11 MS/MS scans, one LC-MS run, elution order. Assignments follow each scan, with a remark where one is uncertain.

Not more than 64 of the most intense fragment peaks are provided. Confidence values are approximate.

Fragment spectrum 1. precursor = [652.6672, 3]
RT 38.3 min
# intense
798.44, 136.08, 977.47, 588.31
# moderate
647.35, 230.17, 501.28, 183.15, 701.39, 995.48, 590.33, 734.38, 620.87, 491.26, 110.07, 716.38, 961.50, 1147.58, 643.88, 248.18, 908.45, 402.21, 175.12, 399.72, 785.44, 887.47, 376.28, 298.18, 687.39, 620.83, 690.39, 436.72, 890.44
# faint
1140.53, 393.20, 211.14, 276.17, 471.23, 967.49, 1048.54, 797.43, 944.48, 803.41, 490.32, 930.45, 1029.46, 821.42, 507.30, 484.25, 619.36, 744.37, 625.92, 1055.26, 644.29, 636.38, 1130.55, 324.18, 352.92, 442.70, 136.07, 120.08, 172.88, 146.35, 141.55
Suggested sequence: [+229.1629]-SSSVGSSSSYPISPAASR
Conf.: 99%
Also possible: none in contention
Share of listed intensity explained: 71% | Backbone bonds with an ion: 12 of 17 | Organism: Felis catus | Order not shown by the fragments: S1-S3, P14-S17
Fragment matches: imm(Y) = 136.08 | y1 = 175.12 | int. PI-CO = 183.15 | int. PI = 211.14 | tag ion = 230.17 | int. PIS = 298.18 | y8^2 = 399.72 | y5-NH3 = 484.25 | b3 = 491.26 | y5 = 501.28 | y6 = 588.31 | b4 = 590.33 | a5 = 619.36 | b5 = 647.35 | y7 = 701.39 | b6-H2O = 716.38 | b6 = 734.38 | y8 = 798.44 | b7-H2O = 803.41 | b7 = 821.42 | b8-H2O = 890.44 | b8 = 908.45 | y9-NH3 = 944.48 | y9 = 961.50 | a9 = 967.49 | b9-H2O = 977.47 | b9 = 995.48 | y10 = 1048.54 | b10-H2O = 1140.53

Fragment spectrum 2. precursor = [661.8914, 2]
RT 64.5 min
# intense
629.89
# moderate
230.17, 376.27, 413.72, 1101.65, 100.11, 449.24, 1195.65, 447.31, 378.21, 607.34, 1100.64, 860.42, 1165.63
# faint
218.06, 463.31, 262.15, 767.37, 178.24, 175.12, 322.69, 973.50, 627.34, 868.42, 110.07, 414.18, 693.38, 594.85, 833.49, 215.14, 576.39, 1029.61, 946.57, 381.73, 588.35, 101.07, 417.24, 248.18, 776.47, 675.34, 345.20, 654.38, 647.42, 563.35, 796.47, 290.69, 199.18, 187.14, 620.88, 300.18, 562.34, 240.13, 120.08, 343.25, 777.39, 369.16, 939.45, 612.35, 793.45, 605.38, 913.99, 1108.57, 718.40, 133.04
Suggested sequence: [+229.1629]-M[+15.9949]LGEALSK[+229.1629]
Conf.: 90%
Also possible: none in contention
Share of listed intensity explained: 45% | Backbone bonds with an ion: 7 of 7 | Organism: Felis catus | Order not shown by the fragments: none
Fragment matches: tag ion = 230.17 | y1 = 376.27 | y6^2 = 417.24 | y2 = 463.31 | y3 = 576.39 | b4-CH4SO = 612.35 | p-CH4SO^2 = 629.89 | y4 = 647.42 | y5 = 776.47 | b6-CH4SO = 796.47 | y6 = 833.49 | y7 = 946.57

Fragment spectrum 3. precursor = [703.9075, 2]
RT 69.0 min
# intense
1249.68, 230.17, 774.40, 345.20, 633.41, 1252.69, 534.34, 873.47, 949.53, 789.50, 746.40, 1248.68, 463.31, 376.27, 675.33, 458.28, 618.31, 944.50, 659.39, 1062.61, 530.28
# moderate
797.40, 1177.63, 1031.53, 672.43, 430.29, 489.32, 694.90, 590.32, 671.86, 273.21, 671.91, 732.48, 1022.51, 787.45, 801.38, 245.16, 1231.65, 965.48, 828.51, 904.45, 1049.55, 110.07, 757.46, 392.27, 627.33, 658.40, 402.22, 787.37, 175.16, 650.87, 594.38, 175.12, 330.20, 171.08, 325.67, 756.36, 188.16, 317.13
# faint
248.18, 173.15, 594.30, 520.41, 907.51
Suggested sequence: [+229.1629]-DLC[+57.0215]GVVASK[+229.1629]
Conf.: 99%
Also possible: none in contention
Share of listed intensity explained: 61% | Backbone bonds with an ion: 8 of 8 | Organism: Felis catus | Order not shown by the fragments: none
Fragment matches: tag ion = 230.17 | int. C[+57.0215]GV = 317.13 | b1 = 345.20 | y1 = 376.27 | a2 = 430.29 | b2 = 458.28 | y2 = 463.31 | y3 = 534.34 | a3 = 590.32 | b3 = 618.31 | y4 = 633.41 | b4 = 675.33 | p-H2O^2 = 694.90 | y5 = 732.48 | a5 = 746.40 | b5 = 774.40 | y6 = 789.50 | b6 = 873.47 | b7 = 944.50 | y7 = 949.53 | b8 = 1031.53 | y8 = 1062.61

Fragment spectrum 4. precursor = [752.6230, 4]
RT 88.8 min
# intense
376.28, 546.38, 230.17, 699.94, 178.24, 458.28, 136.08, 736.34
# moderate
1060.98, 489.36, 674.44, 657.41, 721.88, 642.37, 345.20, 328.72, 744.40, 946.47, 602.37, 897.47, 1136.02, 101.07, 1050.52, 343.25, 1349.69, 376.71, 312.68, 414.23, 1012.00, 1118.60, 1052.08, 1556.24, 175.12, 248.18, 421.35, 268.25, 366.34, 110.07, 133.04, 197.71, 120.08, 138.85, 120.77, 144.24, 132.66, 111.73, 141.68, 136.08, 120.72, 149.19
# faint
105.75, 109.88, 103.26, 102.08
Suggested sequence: [+229.1629]-DLPSQGSYTLM[+15.9949]QDHEGDVDQGLK[+229.1629]
Conf.: 90%
Also possible: none in contention
Share of listed intensity explained: 46% | Backbone bonds with an ion: 7 of 22 | Organism: Felis catus | Order not shown by the fragments: P3-S4, Q5-D19
Fragment matches: imm(Q) = 101.07 | imm(H) = 110.07 | imm(Y) = 136.08 | tag ion = 230.17 | b1 = 345.20 | y1 = 376.28 | b2 = 458.28 | y2 = 489.36 | y3 = 546.38 | b4 = 642.37 | y4-NH3 = 657.41 | y4 = 674.44

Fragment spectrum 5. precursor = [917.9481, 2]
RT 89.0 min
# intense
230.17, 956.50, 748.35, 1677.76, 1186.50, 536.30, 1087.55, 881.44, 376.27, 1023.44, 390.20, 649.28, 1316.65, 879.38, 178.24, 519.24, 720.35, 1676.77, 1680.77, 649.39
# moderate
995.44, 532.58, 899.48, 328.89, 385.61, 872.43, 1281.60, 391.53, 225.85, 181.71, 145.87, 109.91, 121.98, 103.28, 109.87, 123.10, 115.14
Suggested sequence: [+229.1629]-C[+57.0215]ENVM[+15.9949]GSYIC[+57.0215]K[+229.1629]
Conf.: 99%
Also possible: none in contention
Share of listed intensity explained: 49% | Backbone bonds with an ion: 8 of 10 | Organism: Felis catus | Order not shown by the fragments: N3-M5
Fragment matches: tag ion = 230.17 | y1 = 376.27 | b1 = 390.20 | b2 = 519.24 | y2 = 536.30 | y3 = 649.39 | b5 = 879.38 | y5 = 899.48 | y6 = 956.50 | a7 = 995.44 | b7 = 1023.44 | b8 = 1186.50 | y9 = 1316.65

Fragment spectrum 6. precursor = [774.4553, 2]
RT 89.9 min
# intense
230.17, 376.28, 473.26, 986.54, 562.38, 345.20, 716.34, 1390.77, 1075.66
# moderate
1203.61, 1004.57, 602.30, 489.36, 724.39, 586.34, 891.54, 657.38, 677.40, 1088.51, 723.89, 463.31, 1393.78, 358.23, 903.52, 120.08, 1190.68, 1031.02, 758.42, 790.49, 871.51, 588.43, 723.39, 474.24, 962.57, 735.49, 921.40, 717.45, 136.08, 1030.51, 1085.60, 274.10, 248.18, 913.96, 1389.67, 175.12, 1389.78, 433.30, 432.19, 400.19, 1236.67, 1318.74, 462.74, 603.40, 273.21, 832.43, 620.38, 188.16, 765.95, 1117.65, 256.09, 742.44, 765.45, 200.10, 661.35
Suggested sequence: [+229.1629]-QDLATLDVSK[+229.1629]
Conf.: 99%
Also possible: none in contention
Share of listed intensity explained: 48% | Backbone bonds with an ion: 9 of 9 | Organism: Felis catus | Order not shown by the fragments: none
Fragment matches: tag ion = 230.17 | b1 = 358.23 | y1 = 376.28 | y2 = 463.31 | b2 = 473.26 | y3 = 562.38 | b3 = 586.34 | b4 = 657.38 | y4 = 677.40 | b5 = 758.42 | p-H2O^2 = 765.45 | p-NH3^2 = 765.95 | y5 = 790.49 | b6 = 871.51 | y6 = 891.54 | y7 = 962.57 | b7 = 986.54 | y8 = 1075.66 | b8 = 1085.60 | y9 = 1190.68

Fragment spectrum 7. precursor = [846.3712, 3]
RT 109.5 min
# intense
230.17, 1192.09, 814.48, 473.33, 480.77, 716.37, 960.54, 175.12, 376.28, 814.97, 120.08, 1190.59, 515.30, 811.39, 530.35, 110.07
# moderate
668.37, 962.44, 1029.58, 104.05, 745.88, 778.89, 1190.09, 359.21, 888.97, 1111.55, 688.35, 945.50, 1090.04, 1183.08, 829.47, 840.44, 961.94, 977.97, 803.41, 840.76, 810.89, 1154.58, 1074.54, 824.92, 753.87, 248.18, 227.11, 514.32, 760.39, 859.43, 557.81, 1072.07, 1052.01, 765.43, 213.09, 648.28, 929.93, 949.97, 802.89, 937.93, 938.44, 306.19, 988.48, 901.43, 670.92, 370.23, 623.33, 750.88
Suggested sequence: [+229.1629]-EEK[+229.1629]DPGM[+15.9949]GGMGGMGGGMGGGM[+15.9949]F
Conf.: 20%
Also possible: [+229.1629]-EEK[+229.1629]DPGMGGM[+15.9949]GGMGGGMGGGM[+15.9949]F (20%); [+229.1629]-EEK[+229.1629]DPGM[+15.9949]GGMGGMGGGM[+15.9949]GGGMF (15%); [+229.1629]-EEK[+229.1629]DPGMGGM[+15.9949]GGMGGGM[+15.9949]GGGMF (10%)
Same sequence; the site is what is uncertain.
Fragment matches, taking the likeliest candidate: imm(M) = 104.05 | imm(F) = 120.08 | tag ion = 230.17 | b1 = 359.21 | b4^2 = 480.77 | b6^2 = 557.81 | b9^2 = 688.35 | b10^2 = 753.87 | b12^2 = 810.89 | b12^2+i = 811.39 | b4 = 960.54 | b16^2 = 961.94 | b16^2+i = 962.44

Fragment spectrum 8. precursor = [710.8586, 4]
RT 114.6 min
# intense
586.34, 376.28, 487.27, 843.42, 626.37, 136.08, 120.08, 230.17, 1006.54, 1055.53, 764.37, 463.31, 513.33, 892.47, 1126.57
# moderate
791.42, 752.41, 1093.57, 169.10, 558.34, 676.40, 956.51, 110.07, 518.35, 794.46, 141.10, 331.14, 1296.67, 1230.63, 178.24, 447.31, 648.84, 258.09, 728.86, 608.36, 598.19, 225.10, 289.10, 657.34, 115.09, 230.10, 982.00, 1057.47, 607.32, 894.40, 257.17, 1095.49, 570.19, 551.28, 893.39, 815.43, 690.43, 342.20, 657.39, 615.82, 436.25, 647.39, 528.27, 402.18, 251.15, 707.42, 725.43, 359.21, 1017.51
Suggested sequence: [+229.1629]-EQVPC[+57.0215]LGSNVAC[+57.0215]GLAYTDYHK[+229.1629]
Conf.: 99%
Also possible: none in contention
Share of listed intensity explained: 60% | Backbone bonds with an ion: 15 of 20 | Organism: Felis catus | Order not shown by the fragments: P4-C5, G7-V10, G13-L14
Fragment matches: imm(H) = 110.07 | imm(Y) = 136.08 | int. PC[+57.0215]-CO = 230.10 | tag ion = 230.17 | y2^2 = 257.17 | int. PC[+57.0215] = 258.09 | int. AC[+57.0215]G = 289.10 | int. C[+57.0215]LG = 331.14 | b1 = 359.21 | y1 = 376.28 | int. AC[+57.0215]GL = 402.18 | b2 = 487.27 | y2 = 513.33 | y6^2 = 528.27 | a3 = 558.34 | b3 = 586.34 | y9^2 = 648.84 | y3 = 676.40 | y10^2 = 728.86 | y11^2 = 764.37 | y4 = 791.42 | a5 = 815.43 | b5 = 843.42 | y5 = 892.47 | b6 = 956.51 | y6 = 1055.53 | y7 = 1126.57 | y9 = 1296.67

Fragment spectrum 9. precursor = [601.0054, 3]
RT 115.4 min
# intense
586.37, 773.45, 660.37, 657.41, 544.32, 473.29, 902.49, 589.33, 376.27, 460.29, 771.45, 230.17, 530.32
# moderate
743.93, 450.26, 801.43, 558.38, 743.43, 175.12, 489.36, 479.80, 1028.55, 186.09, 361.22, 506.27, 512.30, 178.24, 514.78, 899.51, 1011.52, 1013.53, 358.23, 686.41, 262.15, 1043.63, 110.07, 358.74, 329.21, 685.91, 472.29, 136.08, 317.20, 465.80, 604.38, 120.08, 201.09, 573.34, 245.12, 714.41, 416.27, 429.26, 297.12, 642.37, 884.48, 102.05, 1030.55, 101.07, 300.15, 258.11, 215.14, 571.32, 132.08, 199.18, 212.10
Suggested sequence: [+229.1629]-SVGLANQELAEVVSR
Conf.: 99%
Also possible: none in contention
Share of listed intensity explained: 63% | Backbone bonds with an ion: 14 of 14 | Organism: Felis catus | Order not shown by the fragments: none
Fragment matches: imm(Q) = 101.07 | imm(E) = 102.05 | y1 = 175.12 | int. AN = 186.09 | int. AE = 201.09 | tag ion = 230.17 | y2-NH3 = 245.12 | int. QE = 258.11 | y2 = 262.15 | int. AEV = 300.15 | b1 = 317.20 | y3 = 361.22 | b2 = 416.27 | y4 = 460.29 | b3 = 473.29 | a4 = 558.38 | y5-H2O = 571.32 | b4 = 586.37 | y5 = 589.33 | b5 = 657.41 | y6 = 660.37 | b6 = 771.45 | y7 = 773.45 | y8-H2O = 884.48 | b7 = 899.51 | y8 = 902.49 | b8-NH3 = 1011.52 | y9-NH3 = 1013.53 | b8 = 1028.55 | y9 = 1030.55

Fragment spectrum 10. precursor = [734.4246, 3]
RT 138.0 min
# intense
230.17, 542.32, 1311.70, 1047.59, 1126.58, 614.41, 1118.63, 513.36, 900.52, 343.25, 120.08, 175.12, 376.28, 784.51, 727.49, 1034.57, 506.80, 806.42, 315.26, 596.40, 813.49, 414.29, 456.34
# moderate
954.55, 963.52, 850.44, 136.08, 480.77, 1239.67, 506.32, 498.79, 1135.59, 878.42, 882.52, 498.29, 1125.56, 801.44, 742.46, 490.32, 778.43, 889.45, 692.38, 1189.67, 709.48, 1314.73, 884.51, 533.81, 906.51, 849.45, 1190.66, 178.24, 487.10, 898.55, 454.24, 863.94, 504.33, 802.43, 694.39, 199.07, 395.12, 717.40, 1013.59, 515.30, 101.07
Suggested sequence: [+229.1629]-ALVTLGNNAAFSANQVIIR
Conf.: 98%
Also possible: none in contention
Share of listed intensity explained: 43% | Backbone bonds with an ion: 13 of 18 | Organism: Felis catus | Order not shown by the fragments: A1-L2, N14-I18
Fragment matches: imm(Q) = 101.07 | imm(F) = 120.08 | y1 = 175.12 | tag ion = 230.17 | b2 = 414.29 | b3 = 513.36 | y9-H2O^2 = 515.30 | b4-H2O = 596.40 | b4 = 614.41 | b5-H2O = 709.48 | b5 = 727.49 | y6 = 742.46 | b6 = 784.51 | y7 = 813.49 | y8-H2O = 882.52 | b7 = 898.55 | y8 = 900.52 | y9 = 1047.59 | y10 = 1118.63 | y11 = 1189.67

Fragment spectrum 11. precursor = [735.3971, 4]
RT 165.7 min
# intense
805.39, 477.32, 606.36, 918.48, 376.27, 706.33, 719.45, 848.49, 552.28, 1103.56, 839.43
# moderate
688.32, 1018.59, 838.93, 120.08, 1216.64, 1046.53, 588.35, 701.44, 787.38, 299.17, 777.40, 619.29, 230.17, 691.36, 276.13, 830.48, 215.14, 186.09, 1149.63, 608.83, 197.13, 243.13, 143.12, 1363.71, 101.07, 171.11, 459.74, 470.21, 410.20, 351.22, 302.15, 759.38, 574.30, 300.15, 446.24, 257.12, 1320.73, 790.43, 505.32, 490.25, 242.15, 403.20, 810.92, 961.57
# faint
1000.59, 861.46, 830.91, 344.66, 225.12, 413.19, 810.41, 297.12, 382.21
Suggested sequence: [+229.1629]-MEESVIQGLFQQGLMGIEIETK[+229.1629]
Conf.: 99%
Also possible: none in contention
Share of listed intensity explained: 81% | Backbone bonds with an ion: 17 of 21 | Organism: Felis catus | Order not shown by the fragments: M1-E2, Q11-L14
Fragment matches: imm(Q) = 101.07 | imm(F) = 120.08 | int. GL-CO = 143.12 | int. GL = 171.11 | int. QG = 186.09 | int. IE-CO = 215.14 | int. IE-H2O = 225.12 | tag ion = 230.17 | int. IQ = 242.15 | int. IE = 243.13 | int. QQ = 257.12 | int. FQ = 276.13 | int. IQG = 299.17 | int. GIE = 300.15 | int. GLM = 302.15 | y4-H2O^2 = 351.22 | y1 = 376.27 | int. QGLF = 446.24 | y2 = 477.32 | b2 = 490.25 | y3-H2O = 588.35 | y3 = 606.36 | b3 = 619.29 | b4-H2O = 688.32 | y4-H2O = 701.44 | b4 = 706.33 | y4 = 719.45 | a5 = 777.40 | b5-H2O = 787.38 | b5 = 805.39 | y5-H2O = 830.48 | y5 = 848.49 | b6 = 918.48 | y6 = 961.57 | y7-H2O = 1000.59 | y7 = 1018.59 | b7 = 1046.53 | b8 = 1103.56 | y8 = 1149.63 | b9 = 1216.64 | b10 = 1363.71

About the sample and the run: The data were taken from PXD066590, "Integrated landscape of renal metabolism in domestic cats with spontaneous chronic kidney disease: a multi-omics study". The biological material was derived from Felis catus. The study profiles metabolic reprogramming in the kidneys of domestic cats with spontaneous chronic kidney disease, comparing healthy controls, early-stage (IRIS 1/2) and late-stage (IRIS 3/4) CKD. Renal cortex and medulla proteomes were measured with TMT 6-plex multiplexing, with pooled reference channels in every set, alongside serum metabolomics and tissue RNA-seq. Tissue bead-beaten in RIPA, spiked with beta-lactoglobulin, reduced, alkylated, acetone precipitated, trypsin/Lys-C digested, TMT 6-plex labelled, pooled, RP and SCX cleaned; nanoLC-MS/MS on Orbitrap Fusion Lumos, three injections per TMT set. Conditions of this sample: material: kidney cortex. Protease: trypsin. The instrument was Orbitrap Fusion Lumos.